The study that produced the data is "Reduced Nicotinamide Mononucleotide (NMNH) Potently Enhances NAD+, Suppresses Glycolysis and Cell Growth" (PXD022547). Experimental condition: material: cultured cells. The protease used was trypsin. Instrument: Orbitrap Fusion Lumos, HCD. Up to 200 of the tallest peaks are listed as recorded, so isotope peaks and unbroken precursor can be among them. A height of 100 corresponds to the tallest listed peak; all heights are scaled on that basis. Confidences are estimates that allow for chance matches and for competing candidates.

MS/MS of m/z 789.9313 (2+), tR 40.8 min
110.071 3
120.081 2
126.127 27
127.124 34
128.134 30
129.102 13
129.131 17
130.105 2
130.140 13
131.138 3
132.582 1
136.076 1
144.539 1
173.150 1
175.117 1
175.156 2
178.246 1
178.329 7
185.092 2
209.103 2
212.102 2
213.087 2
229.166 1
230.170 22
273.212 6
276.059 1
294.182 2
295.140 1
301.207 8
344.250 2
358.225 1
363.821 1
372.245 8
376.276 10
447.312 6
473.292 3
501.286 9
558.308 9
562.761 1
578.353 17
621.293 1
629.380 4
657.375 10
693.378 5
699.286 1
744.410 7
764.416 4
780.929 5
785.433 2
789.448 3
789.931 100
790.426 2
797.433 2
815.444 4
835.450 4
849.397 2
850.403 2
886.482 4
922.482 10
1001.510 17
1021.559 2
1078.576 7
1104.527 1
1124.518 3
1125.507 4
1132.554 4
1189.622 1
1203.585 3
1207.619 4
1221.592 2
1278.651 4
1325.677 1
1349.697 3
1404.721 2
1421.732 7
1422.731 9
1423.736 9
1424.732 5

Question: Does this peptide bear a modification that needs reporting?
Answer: Yes, list a TMT 6/10/11-plex tag on the N-terminus and a TMT 6/10/11-plex tag on K12.

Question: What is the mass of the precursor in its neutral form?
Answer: 1577.848 Da, from (m/z − 1.00728) × 2.

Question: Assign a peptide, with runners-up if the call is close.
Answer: [+229.1629]-AAEGVSAADMAK[+229.1629]
Posterior probability: 0.99
Other candidates: none found

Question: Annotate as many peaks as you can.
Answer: 126.13 reporter ion; 127.12 reporter ion; 128.13 reporter ion; 129.13 reporter ion; 130.14 reporter ion; 131.14 reporter ion; 230.17 tag ion; 273.21 a1; 301.21 b1; 344.25 a2; 372.25 b2; 376.28 y1; 447.31 y2; 473.29 a3; 501.29 b3; 558.31 b4; 578.35 y3; 629.38 a5; 657.38 b5; 693.38 y4; 744.41 b6; 764.42 y5; 780.93 prec-H2O++; 789.93 prec++; 790.43 prec++ isotope; 797.43 b7-H2O; 815.44 b7; 835.45 y6; 886.48 b8; 922.48 y7; 1001.51 b9; 1021.56 y8; 1078.58 y9; 1132.55 b10; 1203.59 b11; 1207.62 y10; 1278.65 y11

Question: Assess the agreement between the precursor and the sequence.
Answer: The mass error is -0.5 ppm, as the calculated m/z is 789.9317.

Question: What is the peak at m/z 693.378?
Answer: The m/z 693.378 peak is y4, meaning the last 4 residues (DMAK), charge 1+.

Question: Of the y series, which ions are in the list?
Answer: y1, y2, y3, y4, y5, y6, y7, y8, y9, y10 and y11.

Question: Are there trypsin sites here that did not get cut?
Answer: Zero.